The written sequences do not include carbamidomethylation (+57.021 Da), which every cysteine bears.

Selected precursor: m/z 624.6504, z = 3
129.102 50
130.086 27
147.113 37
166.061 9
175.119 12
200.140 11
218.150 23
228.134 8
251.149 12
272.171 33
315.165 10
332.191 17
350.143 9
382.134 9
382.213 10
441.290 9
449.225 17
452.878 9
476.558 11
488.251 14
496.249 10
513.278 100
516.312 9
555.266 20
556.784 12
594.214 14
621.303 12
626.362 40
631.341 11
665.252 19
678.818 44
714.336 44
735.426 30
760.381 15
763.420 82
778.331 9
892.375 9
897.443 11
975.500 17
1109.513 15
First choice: RLQDIHPDHEDAINAK (confident, 99%)
Modifications: none
Calculated mass: 1870.9286 Da
Intensity explained: 88%
Bonds covered: 11 of 15
Protein: Uncharacterized protein (DPMN_194383, A0A9D3Y057)
Protein positions: 203-218
Protein's organism: Dreissena polymorpha
Stretches of unproven order: R1-D4, P7-D8
Fragment annotation:
ion	m/z
y1-H2O	129.102
y1-NH3	130.086
y1	147.113
y2-H2O	200.140
y2	218.150
IN internal	228.134
IH internal	251.149
y3-NH3	315.165
y3	332.191
HPD internal	350.143
DHE internal	382.134
b6²⁺	382.213
y8²⁺	449.225
b8²⁺	488.251
b4-NH3	496.249
b4	513.278
y5	516.312
y10²⁺	555.266
b9²⁺	556.784
PDHED internal	594.214
b10²⁺	621.303
b5	626.362
y6	631.341
PDHEDA internal	665.252
b11²⁺	678.818
b12²⁺	714.336
a6	735.426
y7	760.381
b6	763.420
y8	897.443
b8	975.500
y10	1109.513

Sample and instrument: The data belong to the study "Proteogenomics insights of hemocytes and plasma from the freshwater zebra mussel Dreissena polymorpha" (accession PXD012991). The material is from Dreissena polymorpha. The proteins had been digested by trypsin. Acquired on Q Exactive.